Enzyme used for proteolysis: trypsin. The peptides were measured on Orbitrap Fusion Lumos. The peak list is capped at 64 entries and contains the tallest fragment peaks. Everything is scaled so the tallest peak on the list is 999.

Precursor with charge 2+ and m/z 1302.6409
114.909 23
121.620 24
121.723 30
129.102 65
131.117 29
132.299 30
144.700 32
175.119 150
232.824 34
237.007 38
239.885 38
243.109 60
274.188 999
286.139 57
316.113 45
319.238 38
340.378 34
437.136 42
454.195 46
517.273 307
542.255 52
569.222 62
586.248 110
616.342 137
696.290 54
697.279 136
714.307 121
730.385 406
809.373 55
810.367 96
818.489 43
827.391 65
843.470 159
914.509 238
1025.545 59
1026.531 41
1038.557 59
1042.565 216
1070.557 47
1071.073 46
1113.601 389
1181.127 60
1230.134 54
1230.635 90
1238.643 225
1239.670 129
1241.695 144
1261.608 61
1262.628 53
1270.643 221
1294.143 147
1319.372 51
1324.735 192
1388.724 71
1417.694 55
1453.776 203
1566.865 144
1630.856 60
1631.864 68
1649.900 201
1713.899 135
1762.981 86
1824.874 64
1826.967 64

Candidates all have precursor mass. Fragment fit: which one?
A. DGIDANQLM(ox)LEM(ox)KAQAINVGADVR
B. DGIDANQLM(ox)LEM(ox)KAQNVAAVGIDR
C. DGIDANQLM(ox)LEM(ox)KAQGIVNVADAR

Choice A, DGIDANQLM(ox)LEM(ox)KAQAINVGADVR. Matches (b and y ions) = 16 for A, 11 for B and 11 for C.

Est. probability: 0.99
Peak labels:
| m/z | ion |
|---|---|
| 175.12 | y1 |
| 274.19 | y2 |
| 517.27 | y5 |
| 616.34 | y6 |
| 730.39 | y7 |
| 843.47 | y8 |
| 914.51 | y9 |
| 1042.57 | y10 |
| 1113.60 | y11 |
| 1241.70 | y12 |
| 1388.72 | y13 |
| 1630.86 | y15 |
| 286.14 | b3 |
| 586.25 | b6 |
| 714.31 | b7 |
| 827.39 | b8 |
| 1025.55 | y10-NH3 |
| 1324.74 | y13-CH4SO |
| 1453.78 | y14-CH4SO |
| 1566.87 | y15-CH4SO |
| 1713.90 | y16-CH4SO |
| 454.20 | b5-H2O |
| 569.22 | b6-NH3 |
| 696.29 | b7-H2O |
| 697.28 | b7-NH3 |
| 809.37 | b8-H2O |
| 810.37 | b8-NH3 |
| 1270.64 | precursor-CH4SO(2+) |
| 243.11 | NQ internal |
| 1631.86 | y15 13C |